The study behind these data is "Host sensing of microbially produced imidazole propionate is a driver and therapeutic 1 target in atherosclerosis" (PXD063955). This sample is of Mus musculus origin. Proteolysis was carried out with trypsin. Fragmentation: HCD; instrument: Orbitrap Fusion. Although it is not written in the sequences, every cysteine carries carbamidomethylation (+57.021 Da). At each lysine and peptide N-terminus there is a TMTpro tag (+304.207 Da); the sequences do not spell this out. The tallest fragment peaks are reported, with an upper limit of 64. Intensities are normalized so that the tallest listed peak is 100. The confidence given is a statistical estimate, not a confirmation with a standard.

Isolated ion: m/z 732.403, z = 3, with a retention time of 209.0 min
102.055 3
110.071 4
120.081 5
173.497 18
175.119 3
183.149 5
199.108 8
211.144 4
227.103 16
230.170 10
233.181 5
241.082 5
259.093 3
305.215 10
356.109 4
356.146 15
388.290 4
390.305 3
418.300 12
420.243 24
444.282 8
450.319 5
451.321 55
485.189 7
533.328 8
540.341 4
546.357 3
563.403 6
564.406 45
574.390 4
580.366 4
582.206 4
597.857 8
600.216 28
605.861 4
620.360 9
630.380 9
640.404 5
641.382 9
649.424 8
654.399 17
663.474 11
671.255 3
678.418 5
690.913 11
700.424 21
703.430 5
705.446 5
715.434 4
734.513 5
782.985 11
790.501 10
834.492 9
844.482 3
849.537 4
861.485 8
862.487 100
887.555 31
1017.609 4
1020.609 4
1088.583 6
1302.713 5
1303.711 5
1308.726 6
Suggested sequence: LDSLEPEEEDAVLK [near certain]
Mods: only the fixed ones | Calculated mass: 2194.1866 Da | Matched intensity: 49% | Bonds covered: 10 of 13 | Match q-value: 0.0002 | Precursor neutral mass: 2194.187 Da
Fragment ions: immonium E at 102.055 | intact tag at 305.215 | int. EPE at 356.146 | a(1) at 390.305 | b(1) at 418.300 | y(1) at 451.321 | int. EPEE at 485.189 | b(2) at 533.328 | y(2) at 564.406 | int. PEEED at 600.216 | b(3) at 620.360 | y(3) at 663.474 | int. PEEEDA at 671.255 | b(4)-H2O at 715.434 | y(4) at 734.513 | a(5) at 834.492 | b(5)-H2O at 844.482 | y(5) at 849.537 | b(5) at 862.487 | b(7) at 1088.583